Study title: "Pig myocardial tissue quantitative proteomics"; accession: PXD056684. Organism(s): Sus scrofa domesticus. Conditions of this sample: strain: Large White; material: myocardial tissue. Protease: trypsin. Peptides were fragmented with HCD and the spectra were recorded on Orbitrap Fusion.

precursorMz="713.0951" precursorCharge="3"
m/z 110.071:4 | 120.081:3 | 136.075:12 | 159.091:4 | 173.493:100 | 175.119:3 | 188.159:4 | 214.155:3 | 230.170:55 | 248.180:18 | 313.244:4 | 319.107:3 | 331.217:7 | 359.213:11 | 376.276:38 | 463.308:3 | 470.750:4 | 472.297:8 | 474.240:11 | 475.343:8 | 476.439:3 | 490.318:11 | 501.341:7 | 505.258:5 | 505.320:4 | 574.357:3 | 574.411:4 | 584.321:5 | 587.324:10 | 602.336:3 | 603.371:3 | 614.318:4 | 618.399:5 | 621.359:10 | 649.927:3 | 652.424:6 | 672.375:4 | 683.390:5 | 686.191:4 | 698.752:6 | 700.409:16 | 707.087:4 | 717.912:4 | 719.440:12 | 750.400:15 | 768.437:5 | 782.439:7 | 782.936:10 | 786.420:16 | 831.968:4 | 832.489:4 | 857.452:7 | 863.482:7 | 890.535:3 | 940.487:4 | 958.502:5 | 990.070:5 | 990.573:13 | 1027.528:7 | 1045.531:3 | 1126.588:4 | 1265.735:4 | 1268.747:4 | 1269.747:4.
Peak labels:
| m/z | ion |
|---|---|
| 230.17 | tag ion |
| 376.28 | y1 |
| 700.41 | b4 |
| 719.44 | y8^2 |
| 359.21 | b1 |
| 782.94 | b9^2 M+1 |
| 475.34 | y2 |
| 472.30 | b2 |
| 782.44 | b9^2 |
| 331.22 | a1 |
| 768.44 | y9-17^2 |
| 831.97 | b10^2 |
| 717.91 | b8^2 |
| 832.49 | y5 |
| 707.09 | parent-18^3 |
| 574.41 | y3 |
| 120.08 | F immonium |
Candidate sequences:
1. (tmt)-EILDK(tmt)FTEEVVK(tmt) - 99%
Elemental formula: C90[13C]12H168N17[15N]3O28; Calculated monoisotopic mass: 2136.2651 Da; Bond coverage: 8 of 11; Protein: 4-trimethylaminobutyraldehyde dehydrogenase (ALDH9A1, Q29228); Location: 299-310